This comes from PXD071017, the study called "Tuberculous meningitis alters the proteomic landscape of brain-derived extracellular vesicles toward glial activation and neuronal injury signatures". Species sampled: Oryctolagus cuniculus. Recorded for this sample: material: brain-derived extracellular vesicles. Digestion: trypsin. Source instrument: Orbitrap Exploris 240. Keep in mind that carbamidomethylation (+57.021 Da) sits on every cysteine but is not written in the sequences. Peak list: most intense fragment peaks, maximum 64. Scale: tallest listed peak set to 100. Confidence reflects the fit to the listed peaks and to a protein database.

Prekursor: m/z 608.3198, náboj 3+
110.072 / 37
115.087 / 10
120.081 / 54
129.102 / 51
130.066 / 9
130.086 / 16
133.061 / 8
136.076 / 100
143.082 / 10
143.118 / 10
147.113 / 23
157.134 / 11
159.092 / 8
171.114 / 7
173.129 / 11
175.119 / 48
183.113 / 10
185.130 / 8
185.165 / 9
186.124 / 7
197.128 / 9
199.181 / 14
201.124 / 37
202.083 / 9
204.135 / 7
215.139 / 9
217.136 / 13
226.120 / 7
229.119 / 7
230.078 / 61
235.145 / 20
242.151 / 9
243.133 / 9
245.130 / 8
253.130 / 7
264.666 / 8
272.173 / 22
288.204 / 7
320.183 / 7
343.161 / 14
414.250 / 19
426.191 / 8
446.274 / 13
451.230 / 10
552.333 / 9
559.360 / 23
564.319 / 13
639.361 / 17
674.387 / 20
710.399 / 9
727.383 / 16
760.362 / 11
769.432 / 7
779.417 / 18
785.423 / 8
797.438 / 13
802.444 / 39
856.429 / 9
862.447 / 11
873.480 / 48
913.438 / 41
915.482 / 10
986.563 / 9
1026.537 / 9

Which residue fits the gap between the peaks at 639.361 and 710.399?
For a gap of 71.038, the match is alanine (A), with residue mass 71.037.

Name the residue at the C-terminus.
Residue: arginine (R).

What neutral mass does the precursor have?
With 1.00728 as the proton mass, (m/z − 1.00728) × 3 = 1821.938 Da.

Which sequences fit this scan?
1) RLSGPQASLGEYLFER (prob. 0.99)

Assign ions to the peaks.
120.081: imm(F)
136.076: imm(Y)
175.119: y1
226.120: y3++
320.183: b6++
414.250: b4
451.230: y3
564.319: y4
639.361: b6
710.399: b7
727.383: y5
769.432: a8
779.417: b8-H2O
797.438: b8
856.429: y6
913.438: y7
1026.537: y8
Further peaks fit a co-eluting peptide: DNLAQDLGTLR (2+, m/z 608.31): b2 230.078, y2 288.204, b3 343.161, y4 446.274, y5 559.360, y6 674.387, y7 802.444, y8 873.480